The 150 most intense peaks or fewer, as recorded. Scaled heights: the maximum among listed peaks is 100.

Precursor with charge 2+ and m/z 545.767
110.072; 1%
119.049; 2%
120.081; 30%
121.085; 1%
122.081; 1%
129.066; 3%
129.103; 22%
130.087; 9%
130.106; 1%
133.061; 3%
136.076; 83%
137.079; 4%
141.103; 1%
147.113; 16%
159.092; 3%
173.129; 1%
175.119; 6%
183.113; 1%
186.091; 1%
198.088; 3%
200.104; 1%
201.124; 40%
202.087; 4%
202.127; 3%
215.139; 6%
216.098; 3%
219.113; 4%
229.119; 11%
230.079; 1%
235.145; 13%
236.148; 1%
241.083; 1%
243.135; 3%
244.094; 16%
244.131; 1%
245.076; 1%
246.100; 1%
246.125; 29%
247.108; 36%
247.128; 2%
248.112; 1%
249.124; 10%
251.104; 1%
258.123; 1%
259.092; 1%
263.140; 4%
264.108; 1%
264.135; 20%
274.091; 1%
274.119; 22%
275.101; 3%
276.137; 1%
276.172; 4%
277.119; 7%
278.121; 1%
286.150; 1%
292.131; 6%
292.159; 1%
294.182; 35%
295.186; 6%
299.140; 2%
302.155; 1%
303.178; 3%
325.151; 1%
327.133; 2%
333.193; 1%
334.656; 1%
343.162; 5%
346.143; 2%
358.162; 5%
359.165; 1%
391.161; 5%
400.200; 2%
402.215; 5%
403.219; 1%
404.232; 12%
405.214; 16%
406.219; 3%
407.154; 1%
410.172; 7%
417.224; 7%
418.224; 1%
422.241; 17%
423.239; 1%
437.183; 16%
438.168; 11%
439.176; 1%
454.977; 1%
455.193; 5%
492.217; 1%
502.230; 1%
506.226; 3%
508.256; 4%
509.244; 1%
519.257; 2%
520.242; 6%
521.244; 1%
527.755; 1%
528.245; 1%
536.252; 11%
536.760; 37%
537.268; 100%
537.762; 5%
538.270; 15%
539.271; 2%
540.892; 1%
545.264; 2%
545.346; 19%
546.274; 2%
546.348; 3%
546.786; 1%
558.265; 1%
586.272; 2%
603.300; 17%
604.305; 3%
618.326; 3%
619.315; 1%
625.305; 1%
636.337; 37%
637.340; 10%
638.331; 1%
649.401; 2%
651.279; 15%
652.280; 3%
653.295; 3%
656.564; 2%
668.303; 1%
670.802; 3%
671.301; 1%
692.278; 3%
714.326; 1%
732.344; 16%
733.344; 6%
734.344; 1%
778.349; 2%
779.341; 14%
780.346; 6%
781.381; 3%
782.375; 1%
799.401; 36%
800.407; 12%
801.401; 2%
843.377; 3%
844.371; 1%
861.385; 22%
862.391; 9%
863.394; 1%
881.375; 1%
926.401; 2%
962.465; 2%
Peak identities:
y_1	147.113
y_2	294.182
y_3	422.241
y_4	537.268
y_5	636.337
y_6	799.401
y_6++	400.200
y_7	962.465
b_2	292.131
b_3	455.193
y_1-H2O	129.103
y_1-NH3	130.087
y_2-H2O	276.172
y_3-H2O	404.232
y_3-NH3	405.214
y_4-H2O	519.257
y_4-NH3	520.242
y_5-NH3	619.315
y_6-NH3	782.375
b_2-H2O	274.119
b_2-NH3	275.101
b_3-H2O	437.183
b_3-NH3	438.168
b_4-H2O	536.252
b_5-H2O	651.279
b_6-H2O	779.341
b_7-H2O	926.401
a_2	264.135
parent-H2O++	536.760
internal N(deam)Q-CO	216.098
internal YV-CO	235.145
internal N(deam)Q	244.094
internal YV	263.140
internal QF	276.137
internal YY-CO	299.140
internal YY	327.133
internal VN(deam)Q	343.162
internal N(deam)QF	391.161
internal YVN(deam)Q	506.226
immonium F	120.081
immonium Y	136.076
immonium F M+1	121.085
y_1-H2O M+1	130.106
immonium Y M+1	137.079
internal YV-CO M+1	236.148
y_2 M+1	295.186
y_3-NH3 M+1	406.219
y_4-NH3 M+1	521.244
y_4 M+1	538.270
y_4 M+2	539.271
y_5 M+1	637.340
b_5-H2O M+1	652.280
b_6-H2O M+1	780.346
y_6 M+1	800.407
Interpretation: QYYVN(deam)QFK [0.98]
Mods: deamidation on N5
Chemical formula: C52H71N11O15
Monoisotopic mass: 1089.5131 Da
Intensity explained: 64%
Protein match: RalBP1-associated Eps domain-containing protein 1 (REPS1, Q96D71)
Position in protein: 287-294
Taxon: Homo sapiens
Neutral mass: 1089.519 Da
Order taken from the database: none

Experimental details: Taxon: Homo sapiens. Digestion enzyme: trypsin. Fragmentation was carried out by HCD.